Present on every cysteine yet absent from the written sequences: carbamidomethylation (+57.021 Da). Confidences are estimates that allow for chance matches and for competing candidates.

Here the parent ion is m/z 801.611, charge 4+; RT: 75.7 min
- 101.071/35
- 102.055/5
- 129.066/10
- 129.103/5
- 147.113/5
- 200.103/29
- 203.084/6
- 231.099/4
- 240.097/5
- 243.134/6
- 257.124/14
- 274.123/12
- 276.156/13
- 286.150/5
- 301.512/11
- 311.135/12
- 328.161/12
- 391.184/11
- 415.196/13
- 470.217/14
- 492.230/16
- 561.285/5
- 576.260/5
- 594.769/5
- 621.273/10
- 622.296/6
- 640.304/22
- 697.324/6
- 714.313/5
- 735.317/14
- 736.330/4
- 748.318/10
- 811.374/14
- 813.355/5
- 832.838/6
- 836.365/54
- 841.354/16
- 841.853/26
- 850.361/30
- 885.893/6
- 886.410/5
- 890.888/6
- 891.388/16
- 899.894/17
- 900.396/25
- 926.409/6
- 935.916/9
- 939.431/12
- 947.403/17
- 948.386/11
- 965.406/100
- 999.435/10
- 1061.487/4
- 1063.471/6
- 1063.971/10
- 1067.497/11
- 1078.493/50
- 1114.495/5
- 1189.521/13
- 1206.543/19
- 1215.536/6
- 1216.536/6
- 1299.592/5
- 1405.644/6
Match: EREPQGNQQTEESEGVAQQIETNETDEK
Conf.: 0.99
Theoretical neutral mass: 3202.4134 Da; Bond coverage: 19 of 27; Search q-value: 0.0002; Protein match: Endoplasmic reticulum junction formation protein lunapark (LNPK, A0A8V0ZQ31); Protein positions: 361-388; Protein's organism: Gallus gallus; Residues whose order the peaks leave open: E1-R2, P4-Q5, T10-G15, A17-Q18
Peak identities: 965.406 -> y8 | 836.365 -> y7 | 1078.493 -> y9 | 101.071 -> immonium Q | 850.361 -> b15^2 | 200.103 -> internal AQ | 841.853 -> b15-17^2 | 900.396 -> b16^2+i | 640.304 -> b5 | 1206.543 -> y10 | 947.403 -> y8-18 | 899.894 -> b16^2 | 841.354 -> b15-18^2 | 492.230 -> y4 | 891.388 -> b16-17^2 | 470.217 -> b8^2 | 257.124 -> internal QQ | 735.317 -> y6 | 811.374 -> b7 | 1189.521 -> y10-17 | 276.156 -> y2 | 415.196 -> b3 | 311.135 -> y5^2 | 939.431 -> b8 | 328.161 -> internal AQQ | 1067.497 -> b9 | 948.386 -> y8-17 | 391.184 -> y3 | 621.273 -> y5 | 1063.971 -> b19^2+i | 748.318 -> b13-18^2 | 999.435 -> b18^2 | 890.888 -> b16-18^2 | 1405.644 -> y12 | 1063.471 -> b19^2 | 697.324 -> b6 | 622.296 -> b5-18 | 926.409 -> b17-18^2 | 243.134 -> internal IE | 147.113 -> y1 | 102.055 -> a1 | 129.103 -> y1-18 | 286.150 -> b2 | 594.769 -> y10-18^2 | 576.260 -> b10-17^2 | 231.099 -> internal TE

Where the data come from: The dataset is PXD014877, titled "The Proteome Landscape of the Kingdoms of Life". The sample: organism: Gallus gallus; fraction: high-pH fraction 7. Protein cleavage by trypsin. Data were collected with HCD fragmentation on Q Exactive.